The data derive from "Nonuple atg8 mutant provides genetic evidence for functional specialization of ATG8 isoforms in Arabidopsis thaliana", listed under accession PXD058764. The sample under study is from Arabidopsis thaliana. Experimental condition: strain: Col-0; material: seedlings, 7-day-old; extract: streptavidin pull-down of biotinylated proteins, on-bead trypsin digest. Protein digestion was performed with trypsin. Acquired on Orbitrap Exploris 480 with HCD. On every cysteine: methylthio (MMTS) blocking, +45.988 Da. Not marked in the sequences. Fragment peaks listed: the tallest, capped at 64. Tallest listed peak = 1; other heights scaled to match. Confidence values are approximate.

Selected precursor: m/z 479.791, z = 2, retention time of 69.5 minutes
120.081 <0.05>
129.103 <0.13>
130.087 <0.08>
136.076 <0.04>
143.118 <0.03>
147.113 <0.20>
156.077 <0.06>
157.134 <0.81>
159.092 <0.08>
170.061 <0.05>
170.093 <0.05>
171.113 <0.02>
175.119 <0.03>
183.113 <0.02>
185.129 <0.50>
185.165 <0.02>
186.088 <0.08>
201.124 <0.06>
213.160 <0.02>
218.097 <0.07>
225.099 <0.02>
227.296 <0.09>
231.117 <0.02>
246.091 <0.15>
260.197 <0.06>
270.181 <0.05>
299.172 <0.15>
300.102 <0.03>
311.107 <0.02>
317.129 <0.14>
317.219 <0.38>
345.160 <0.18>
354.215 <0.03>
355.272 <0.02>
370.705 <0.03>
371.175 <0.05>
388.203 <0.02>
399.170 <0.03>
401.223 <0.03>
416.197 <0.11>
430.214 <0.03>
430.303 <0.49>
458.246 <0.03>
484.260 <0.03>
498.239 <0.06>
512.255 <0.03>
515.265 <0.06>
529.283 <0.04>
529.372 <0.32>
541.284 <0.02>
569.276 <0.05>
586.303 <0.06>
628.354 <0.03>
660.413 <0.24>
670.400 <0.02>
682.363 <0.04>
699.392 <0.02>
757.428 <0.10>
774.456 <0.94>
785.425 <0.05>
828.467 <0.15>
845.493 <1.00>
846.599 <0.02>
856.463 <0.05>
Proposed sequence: IANMVLGLK
Estimated confidence: secure
Not ruled out: n/a
Modifications: none
Formula: C43H79N11O11S
Calculated mass: 957.5681 Da
Intensity explained: 84%
Bond coverage: 8 of 8
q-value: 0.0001
Neutral mass: 957.567 Da
Stretches of unproven order: none
Peak identities: y1-H2O at 129.103 | y1-NH3 at 130.087 | internal LG-CO at 143.118 | y1 at 147.113 | a2 at 157.134 | internal LG at 171.113 | b2 at 185.129 | internal VL-CO at 185.165 | internal AN at 186.088 | internal VL at 213.160 | internal NM-CO at 218.097 | internal MV at 231.117 | internal NM at 246.091 | y2 at 260.197 | internal VLG at 270.181 | b3 at 299.172 | internal ANM at 317.129 | y3 at 317.219 | internal NMV at 345.160 | internal MVLG at 401.223 | internal ANMV at 416.197 | b4 at 430.214 | y4 at 430.303 | internal NMVL at 458.246 | b5-NH3 at 512.255 | b5 at 529.283 | y5 at 529.372 | y6 at 660.413 | b7-NH3 at 682.363 | b7 at 699.392 | y7-NH3 at 757.428 | y7 at 774.456 | y8-NH3 at 828.467 | y8 at 845.493